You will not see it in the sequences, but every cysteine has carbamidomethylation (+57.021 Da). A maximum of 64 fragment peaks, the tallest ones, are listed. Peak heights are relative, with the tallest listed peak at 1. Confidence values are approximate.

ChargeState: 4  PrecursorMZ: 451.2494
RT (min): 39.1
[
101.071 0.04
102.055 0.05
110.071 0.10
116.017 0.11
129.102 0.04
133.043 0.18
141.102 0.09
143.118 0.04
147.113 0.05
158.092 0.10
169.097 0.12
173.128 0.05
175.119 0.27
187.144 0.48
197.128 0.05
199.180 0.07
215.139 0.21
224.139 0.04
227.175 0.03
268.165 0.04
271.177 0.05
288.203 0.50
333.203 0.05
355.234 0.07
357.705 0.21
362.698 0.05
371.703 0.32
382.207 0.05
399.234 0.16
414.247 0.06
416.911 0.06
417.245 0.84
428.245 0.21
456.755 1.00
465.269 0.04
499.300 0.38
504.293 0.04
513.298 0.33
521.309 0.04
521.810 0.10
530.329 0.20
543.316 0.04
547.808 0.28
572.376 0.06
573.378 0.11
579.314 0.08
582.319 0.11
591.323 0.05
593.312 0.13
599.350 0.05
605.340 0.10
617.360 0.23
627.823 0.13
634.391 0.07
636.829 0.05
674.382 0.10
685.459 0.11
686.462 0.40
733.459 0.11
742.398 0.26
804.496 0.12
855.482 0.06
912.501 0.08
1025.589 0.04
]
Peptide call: YRALTHLGICSLEIR, 0.99
Modified residues: only the fixed ones
Molecular formula: C79H132N24O22S
Monoisotopic mass: 1800.9669 Da
Matched intensity: 65%
Protein's organism: Homo sapiens
Measured neutral mass: 1800.968 Da
Annotated peaks: 102.055 imm(E) | 110.071 imm(H) | 133.043 imm(C(cam)) | 158.092 y1-NH3 | 175.119 y1 | 187.144 internal LT-CO | 197.128 internal LT-H2O | 215.139 internal LT | 271.177 y2-NH3 | 288.203 y2 | 362.698 b6-H2O 2+ | 371.703 b6 2+ | 399.234 y3-H2O | 417.245 y3 | 428.245 b7 2+ | 456.755 b8 2+ | 504.293 b4 | 513.298 b9 2+ | 530.329 y4 | 593.312 b10 2+ | 599.350 y5-H2O | 605.340 b5 | 617.360 y5 | 627.823 b11-H2O 2+ | 636.829 b11 2+ | 742.398 b6 | 855.482 b7 | 912.501 b8 | 1025.589 b9

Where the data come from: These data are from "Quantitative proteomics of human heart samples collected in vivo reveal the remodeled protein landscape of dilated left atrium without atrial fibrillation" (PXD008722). Taxonomy: Homo sapiens. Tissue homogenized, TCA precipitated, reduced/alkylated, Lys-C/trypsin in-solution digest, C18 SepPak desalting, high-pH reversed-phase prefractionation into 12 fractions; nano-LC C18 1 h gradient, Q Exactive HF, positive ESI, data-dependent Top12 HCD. Sample conditions: material: right atrium biopsy; clinical group: mitral valve regurgitation; fraction: 5. The digest was prepared with trypsin. Tandem mass spectra were obtained by HCD.